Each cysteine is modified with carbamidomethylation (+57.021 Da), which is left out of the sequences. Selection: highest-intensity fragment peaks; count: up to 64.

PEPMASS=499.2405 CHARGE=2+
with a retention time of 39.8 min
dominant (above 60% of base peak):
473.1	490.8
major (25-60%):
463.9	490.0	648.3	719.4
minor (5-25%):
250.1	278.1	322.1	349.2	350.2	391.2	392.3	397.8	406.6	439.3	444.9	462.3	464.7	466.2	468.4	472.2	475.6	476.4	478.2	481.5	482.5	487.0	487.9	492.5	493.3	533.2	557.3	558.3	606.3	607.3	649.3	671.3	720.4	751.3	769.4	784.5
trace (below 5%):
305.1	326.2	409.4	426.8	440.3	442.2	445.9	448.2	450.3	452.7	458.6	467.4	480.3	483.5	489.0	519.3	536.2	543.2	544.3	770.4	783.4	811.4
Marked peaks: 349.2 = y(3) +SSR, 462.3 = y(4) +I, 533.2 = y(5) +A, 648.3 = y(6) +D, 811.4 = y(7) +Y, 350.2 = b(2) +WY, 536.2 = b(4) +DA, 322.1 = a(2), 490.0 = precursor-H2O(2+)
Proposed peptide: WYDAISSR, high, 98%
Modified residues: none
Chemical formula: C45H64N12O14
Mass error: -0.0 ppm
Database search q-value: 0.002
Precursor neutral mass: 996.466 Da
Order not shown by the fragments: S6-R8

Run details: Protease used: trypsin. Frag. method: CID. Fragment m/z values are accurate only to about 0.5.